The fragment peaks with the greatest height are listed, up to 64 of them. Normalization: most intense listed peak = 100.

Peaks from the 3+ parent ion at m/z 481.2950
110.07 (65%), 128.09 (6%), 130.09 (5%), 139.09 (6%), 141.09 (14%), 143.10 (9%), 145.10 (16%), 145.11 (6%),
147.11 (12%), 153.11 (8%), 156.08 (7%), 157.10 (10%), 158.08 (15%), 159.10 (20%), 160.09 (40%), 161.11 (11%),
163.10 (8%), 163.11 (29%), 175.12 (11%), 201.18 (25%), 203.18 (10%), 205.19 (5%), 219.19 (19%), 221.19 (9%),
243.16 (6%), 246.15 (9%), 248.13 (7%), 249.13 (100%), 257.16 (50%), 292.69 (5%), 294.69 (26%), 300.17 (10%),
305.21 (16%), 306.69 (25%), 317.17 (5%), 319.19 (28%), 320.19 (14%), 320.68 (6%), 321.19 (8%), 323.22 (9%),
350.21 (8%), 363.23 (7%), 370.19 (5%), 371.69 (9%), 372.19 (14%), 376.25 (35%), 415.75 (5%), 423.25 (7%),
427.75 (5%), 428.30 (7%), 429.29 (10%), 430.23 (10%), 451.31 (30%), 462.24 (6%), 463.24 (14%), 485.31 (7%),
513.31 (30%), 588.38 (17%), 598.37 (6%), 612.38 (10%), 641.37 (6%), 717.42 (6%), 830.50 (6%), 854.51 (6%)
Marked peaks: 110.07: immonium H, 257.16: b2(2+), 294.69: y2(2+), 305.21: intact tag, 306.69: b3(2+), 350.21: y3-18(2+), 363.23: b4(2+), 376.25: b1, 415.75: y4(2+), 427.75: b5(2+), 451.31: y1, 485.31: a2, 513.31: b2, 588.38: y2, 612.38: b3, 717.42: y3, 830.50: y4
Top candidate: [iTRAQ8plex]-AHVLEHK[iTRAQ8plex] (secure)
Mods: an iTRAQ 8-plex tag on the N-terminus and an iTRAQ 8-plex tag on K7 | Precursor mass error: -2.1 ppm | Intensity explained: 36% | Backbone bonds with an ion: 6 of 6 | Source protein: Protein Kr-h2 (C7M84_022150, A0A3R7MJV6) | Species: Penaeus vannamei | Neutral mass: 1440.863 Da

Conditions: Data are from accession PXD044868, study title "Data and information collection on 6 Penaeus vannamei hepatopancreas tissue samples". Origin (species): Penaeus vannamei. Sample details: material: hepatopancreas; treatment: white spot syndrome virus infection; time: 12 h post infection. The sample was digested using trypsin. The peptides were measured on Q Exactive HF.